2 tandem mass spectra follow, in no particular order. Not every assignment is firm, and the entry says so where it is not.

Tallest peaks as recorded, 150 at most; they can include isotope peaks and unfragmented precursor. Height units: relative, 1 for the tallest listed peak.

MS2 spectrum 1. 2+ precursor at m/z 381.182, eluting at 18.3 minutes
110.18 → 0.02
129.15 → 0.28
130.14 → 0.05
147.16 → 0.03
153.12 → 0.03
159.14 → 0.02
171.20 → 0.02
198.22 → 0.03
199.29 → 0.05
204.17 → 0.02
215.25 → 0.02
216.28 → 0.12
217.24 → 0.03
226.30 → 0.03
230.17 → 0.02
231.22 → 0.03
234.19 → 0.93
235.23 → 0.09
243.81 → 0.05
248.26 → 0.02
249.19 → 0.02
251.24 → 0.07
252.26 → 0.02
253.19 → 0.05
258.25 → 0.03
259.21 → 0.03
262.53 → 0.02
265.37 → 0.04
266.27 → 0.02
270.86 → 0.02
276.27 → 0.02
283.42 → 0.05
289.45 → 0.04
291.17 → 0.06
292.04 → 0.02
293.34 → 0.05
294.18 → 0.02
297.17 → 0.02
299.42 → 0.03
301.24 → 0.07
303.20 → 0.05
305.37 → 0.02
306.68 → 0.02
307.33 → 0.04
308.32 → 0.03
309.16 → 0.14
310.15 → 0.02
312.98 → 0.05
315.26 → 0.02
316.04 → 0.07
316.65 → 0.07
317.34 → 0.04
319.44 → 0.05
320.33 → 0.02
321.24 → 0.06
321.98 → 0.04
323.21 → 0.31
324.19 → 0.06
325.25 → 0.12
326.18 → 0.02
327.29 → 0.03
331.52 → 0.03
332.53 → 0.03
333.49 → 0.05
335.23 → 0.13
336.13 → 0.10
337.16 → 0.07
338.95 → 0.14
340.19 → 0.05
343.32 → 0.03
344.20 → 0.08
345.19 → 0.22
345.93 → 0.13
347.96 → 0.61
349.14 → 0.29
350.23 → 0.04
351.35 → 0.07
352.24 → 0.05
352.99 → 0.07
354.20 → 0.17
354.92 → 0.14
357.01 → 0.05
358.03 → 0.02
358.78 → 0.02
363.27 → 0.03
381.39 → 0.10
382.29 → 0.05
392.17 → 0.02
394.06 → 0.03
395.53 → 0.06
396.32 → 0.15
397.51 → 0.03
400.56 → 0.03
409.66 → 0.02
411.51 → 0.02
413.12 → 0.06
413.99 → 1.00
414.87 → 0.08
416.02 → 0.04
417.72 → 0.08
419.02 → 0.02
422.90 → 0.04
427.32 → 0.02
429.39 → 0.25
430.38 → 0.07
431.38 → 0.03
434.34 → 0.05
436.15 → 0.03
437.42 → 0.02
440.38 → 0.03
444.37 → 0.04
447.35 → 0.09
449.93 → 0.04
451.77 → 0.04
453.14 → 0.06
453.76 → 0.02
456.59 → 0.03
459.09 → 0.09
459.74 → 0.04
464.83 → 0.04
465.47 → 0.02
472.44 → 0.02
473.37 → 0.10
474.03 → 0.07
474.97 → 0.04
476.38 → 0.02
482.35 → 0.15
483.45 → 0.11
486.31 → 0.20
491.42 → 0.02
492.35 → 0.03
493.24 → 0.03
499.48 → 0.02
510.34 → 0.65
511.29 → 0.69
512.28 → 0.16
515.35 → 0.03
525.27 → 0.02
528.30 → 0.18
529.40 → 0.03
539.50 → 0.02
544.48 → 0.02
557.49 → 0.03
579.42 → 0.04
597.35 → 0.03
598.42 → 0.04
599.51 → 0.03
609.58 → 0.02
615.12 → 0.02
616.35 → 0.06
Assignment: QERGGSQ
Est. probability: 0.90
Close rivals: none found
Fragment assignments: 234.19 y2 | 347.96 y4 | 413.99 b3 | 414.87 b3 13C | 528.30 b5 | 529.40 b5 13C

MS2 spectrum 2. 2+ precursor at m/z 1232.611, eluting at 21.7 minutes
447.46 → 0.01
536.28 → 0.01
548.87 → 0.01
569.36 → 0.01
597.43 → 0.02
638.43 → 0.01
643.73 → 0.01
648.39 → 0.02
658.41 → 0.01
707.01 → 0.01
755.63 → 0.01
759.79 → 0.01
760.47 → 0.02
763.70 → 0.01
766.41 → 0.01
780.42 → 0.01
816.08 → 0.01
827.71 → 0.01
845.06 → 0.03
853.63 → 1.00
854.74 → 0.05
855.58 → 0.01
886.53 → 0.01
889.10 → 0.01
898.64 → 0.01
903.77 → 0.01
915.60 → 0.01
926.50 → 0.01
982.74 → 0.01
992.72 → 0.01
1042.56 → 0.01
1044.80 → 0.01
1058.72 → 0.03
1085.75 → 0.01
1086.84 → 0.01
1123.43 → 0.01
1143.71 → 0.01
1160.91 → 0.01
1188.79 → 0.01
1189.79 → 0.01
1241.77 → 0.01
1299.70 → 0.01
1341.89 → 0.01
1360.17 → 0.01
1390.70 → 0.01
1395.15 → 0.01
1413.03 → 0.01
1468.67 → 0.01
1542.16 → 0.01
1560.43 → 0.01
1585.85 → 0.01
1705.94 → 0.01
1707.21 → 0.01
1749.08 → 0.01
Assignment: FSTLFQEQQKM(+15.99)NISQASVSFK
Est. probability: 0.60
Close rivals: another sequence or form (0.40)
Fragment assignments: 853.63 y8 or b7

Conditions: The sample material stems from Homo sapiens. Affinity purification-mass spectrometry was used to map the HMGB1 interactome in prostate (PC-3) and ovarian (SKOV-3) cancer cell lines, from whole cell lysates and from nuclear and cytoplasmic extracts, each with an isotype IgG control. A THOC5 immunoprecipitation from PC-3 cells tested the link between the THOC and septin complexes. Sample details: material: cancer cells. Protease used: trypsin. Mass spectrometer: LTQ Orbitrap Velos. Fragmentation method: CID. Fragment m/z values are accurate only to about 0.5.